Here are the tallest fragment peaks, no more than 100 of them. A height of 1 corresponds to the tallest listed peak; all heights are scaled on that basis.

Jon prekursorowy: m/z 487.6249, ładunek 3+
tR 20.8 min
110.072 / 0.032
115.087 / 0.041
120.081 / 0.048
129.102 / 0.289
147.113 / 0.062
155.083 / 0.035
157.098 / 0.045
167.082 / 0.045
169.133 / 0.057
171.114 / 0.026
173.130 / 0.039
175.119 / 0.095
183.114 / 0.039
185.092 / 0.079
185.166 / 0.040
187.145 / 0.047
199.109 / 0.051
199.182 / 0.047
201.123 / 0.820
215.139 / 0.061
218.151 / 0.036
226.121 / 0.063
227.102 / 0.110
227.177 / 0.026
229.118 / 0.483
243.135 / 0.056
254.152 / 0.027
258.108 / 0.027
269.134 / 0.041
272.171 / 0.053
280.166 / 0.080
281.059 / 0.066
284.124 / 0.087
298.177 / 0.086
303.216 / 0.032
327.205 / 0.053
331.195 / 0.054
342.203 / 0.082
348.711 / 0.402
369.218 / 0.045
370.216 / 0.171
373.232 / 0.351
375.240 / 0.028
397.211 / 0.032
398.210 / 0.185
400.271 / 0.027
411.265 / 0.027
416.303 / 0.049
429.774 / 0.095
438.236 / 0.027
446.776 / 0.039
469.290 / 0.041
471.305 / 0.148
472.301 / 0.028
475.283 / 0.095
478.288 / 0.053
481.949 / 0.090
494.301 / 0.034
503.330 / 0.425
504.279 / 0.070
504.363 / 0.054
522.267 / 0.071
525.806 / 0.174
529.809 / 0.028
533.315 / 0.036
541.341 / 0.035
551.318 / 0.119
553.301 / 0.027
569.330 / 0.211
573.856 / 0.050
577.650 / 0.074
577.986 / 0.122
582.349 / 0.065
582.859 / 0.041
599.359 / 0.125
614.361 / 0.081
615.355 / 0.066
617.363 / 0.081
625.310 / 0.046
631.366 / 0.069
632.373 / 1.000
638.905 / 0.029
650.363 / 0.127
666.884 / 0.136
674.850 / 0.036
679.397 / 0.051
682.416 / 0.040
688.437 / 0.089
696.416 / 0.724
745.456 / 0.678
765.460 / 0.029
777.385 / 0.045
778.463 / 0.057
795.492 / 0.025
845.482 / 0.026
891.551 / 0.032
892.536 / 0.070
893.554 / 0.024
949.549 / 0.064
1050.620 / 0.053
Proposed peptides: {"PSLLTGPVPQAKPR": "99%"}
PTMs: none
Molecular formula: C66H113N19O18
Theoretical neutral mass: 1459.8511 Da
Explained intensity: 29%
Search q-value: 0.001
Protein match: DNA-directed RNA polymerase subunit alpha (rpoA, B2UL53)
Protein positions: 337-350
Order taken from the database: none
Peak annotations:
157.098  a(2)
167.082  b(2)-H2O
175.119  y(1)
185.092  b(2)
254.152  GPV internal
272.171  y(2)
280.166  b(3)-H2O
298.177  b(3)
348.711  y(6)^2+
400.271  y(3)
411.265  b(4)
446.776  y(8)^2+
471.305  y(4)
475.283  y(9)^2+
481.949  precursor-NH3^3+
494.301  b(5)-H2O
525.806  y(10)^2+
551.318  b(6)-H2O
569.330  b(6)
582.349  y(11)^2+
599.359  y(5)
679.397  y(6)-NH3
682.416  y(13)^2+
696.416  y(6)
765.460  b(8)
778.463  y(7)-NH3
795.492  y(7)
892.536  y(8)
949.549  y(9)
1050.620  y(10)

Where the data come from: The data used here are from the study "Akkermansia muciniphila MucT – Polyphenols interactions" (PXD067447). Sample: Akkermansia muciniphila ATCC BAA-835. Sample conditions: strain: MucT (ATCC BAA-835); material: cells; medium: basal medium; treatment: vehicle control; time: 21 h. Digestion: trypsin. Which instrument and fragmentation? Orbitrap Exploris 480 and HCD.